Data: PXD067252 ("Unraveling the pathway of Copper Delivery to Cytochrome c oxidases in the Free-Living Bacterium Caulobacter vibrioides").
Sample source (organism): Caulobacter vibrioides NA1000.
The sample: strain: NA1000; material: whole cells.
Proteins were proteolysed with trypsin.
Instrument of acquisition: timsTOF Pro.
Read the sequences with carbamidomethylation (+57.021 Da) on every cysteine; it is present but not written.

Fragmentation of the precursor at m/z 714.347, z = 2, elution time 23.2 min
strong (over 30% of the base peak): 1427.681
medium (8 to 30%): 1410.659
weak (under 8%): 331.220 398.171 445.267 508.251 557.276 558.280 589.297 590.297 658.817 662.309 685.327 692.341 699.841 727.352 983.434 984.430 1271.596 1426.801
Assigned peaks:
- y2 +RR, 331.220
- y3 +N, 445.267
- y9^2+, 589.297
- b3 +SYF, 398.171
- b8, 983.434
- y4-NH3, 557.276
- y10-NH3^2+, 662.309
- parent, 1427.681
- b8 13C, 984.430
Sequences that fit:
  SYFFTAHENRR (prob. 0.90)
Intensity explained: 81%
Protein match: Cell shape-determining protein MreC (mreC, B8H610)
Stretches of unproven order: S1-Y2, F4-E8